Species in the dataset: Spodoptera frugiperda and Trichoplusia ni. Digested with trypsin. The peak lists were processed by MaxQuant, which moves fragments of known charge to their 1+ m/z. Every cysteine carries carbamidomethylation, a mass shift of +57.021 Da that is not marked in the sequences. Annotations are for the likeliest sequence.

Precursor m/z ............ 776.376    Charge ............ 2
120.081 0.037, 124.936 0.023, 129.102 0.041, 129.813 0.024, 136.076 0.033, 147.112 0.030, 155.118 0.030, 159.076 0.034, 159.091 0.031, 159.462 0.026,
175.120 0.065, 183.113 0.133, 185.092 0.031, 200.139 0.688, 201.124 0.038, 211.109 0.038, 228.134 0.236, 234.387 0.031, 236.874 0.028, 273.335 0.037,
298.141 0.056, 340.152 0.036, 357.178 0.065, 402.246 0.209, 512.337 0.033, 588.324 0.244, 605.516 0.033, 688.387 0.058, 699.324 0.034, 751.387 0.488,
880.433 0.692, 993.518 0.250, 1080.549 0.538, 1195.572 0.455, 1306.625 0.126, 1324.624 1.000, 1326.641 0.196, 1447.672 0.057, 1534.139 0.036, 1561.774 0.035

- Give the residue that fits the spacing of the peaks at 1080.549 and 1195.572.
  It works out to 115.023, which fits aspartate (D) (residue mass 115.027).

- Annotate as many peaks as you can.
  175.120: y1+ +R
402.246: y4+ +GGI
588.324: y5+ +W
751.387: y6+ +Y
880.433: y7+ +E
993.518: y8+ +L
1080.549: y9+ +S
1195.572: y10+ +D
1324.624: y11+ +E
228.134: b2+ +NL
357.178: b3+ +E
211.109: b2-NH3+
340.152: b3-NH3+
200.139: a2+
183.113: internal SL-H2O
201.124: internal SL
136.076: imm Y
159.091: imm W

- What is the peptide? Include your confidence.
  NLEDSLEYWGGIR (confident, 99%)